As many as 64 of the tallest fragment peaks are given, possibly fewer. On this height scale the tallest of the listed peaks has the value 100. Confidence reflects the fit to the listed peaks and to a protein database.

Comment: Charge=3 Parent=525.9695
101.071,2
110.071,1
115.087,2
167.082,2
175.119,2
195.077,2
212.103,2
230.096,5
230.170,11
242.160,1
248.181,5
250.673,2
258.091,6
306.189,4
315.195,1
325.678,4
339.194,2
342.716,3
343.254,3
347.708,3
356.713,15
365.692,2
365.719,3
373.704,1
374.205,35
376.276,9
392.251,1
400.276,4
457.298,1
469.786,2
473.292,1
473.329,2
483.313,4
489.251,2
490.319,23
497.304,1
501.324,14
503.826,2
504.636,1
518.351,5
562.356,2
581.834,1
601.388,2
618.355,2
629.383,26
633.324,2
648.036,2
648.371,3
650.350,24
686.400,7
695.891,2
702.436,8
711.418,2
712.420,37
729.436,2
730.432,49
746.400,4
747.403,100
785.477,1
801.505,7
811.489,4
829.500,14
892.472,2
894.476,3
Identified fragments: immonium Q 101.071, internal PC(cam)-CO 230.096, whole tag 230.170, internal PC(cam) 258.091, y_3^2 325.678, b_1 343.254, y_4-NH3^2 365.692, y_4^2 374.205, y_1 376.276, b_2 400.276, y_2-NH3 473.292, a_3 473.329, b_3-H2O 483.313, y_2 490.319, b_3 501.324, a_4 601.388, b_4 629.383, y_3-NH3 633.324, y_3 650.350, a_5 702.436, b_5-H2O 712.420, b_5 730.432, y_4 747.403, a_6 801.505, b_6-H2O 811.489, b_6 829.500
Possible identities:
  (tmt)-LGTQTVPC(cam)NK(tmt) [secure, 99%]
PTMs: a TMT 6/10/11-plex tag on the N-terminus, carbamidomethylation on C8 and a TMT 6/10/11-plex tag on K10; Formula: C62[13C]8H120N16[15N]2O20S; Theoretical neutral mass: 1574.8856 Da; Mass error: +0.7 ppm; Explained intensity: 79%; Bonds covered: 9 of 9; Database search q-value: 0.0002; From protein: ADP-ribosyl cyclase/cyclic ADP-ribose hydrolase 1 (CD38, P28907); Location: 112-121; Observed mass: 1574.887 Da; Order not shown by the fragments: none

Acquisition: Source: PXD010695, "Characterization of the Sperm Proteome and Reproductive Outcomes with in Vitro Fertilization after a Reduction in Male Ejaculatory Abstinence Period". The sample derives from Homo sapiens. Proteins were subjected to digestion with trypsin. Fragmentation: HCD; instrument: Orbitrap Fusion.